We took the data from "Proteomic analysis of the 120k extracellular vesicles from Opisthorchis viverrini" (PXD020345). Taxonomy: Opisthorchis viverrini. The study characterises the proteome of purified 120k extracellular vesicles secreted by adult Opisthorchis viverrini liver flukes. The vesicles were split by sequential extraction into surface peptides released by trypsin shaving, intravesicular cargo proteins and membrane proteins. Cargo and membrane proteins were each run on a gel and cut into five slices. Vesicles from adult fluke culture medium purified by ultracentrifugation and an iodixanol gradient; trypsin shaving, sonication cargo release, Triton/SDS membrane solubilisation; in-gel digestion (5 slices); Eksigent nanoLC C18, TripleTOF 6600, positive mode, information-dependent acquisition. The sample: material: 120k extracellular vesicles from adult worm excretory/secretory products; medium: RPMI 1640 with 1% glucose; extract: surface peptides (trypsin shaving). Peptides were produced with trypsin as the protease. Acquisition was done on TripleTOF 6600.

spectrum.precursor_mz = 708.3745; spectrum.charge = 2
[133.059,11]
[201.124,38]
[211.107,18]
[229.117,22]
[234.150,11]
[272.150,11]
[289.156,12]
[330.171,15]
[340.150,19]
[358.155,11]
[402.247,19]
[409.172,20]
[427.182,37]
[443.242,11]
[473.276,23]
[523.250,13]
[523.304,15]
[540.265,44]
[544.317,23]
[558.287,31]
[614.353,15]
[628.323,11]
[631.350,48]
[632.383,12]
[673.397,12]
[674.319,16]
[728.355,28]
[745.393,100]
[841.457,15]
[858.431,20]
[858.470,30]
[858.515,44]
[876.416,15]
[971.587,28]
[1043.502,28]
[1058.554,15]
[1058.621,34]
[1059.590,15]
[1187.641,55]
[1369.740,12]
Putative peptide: EVESLLNSAALNR [99%]
Modifications: none; Chemical formula: C59H102N18O22; Bonds covered: 9 of 12; Precursor neutral mass: 1414.734 Da; Order taken from the database: E1-V2, S4-L5, N12-R13
Peaks accounted for:
mz,ion
745.393,y7
1187.641,y11
631.350,y6
540.265,b5-H2O
201.124,a2
427.182,b4-H2O
558.287,b5
858.470,y8
728.355,y7-NH3
473.276,y4
544.317,y5
229.117,b2
340.150,b3-H2O
402.247,y3
211.107,b2-H2O
330.171,a3
841.457,y8-NH3
289.156,y2
358.155,b3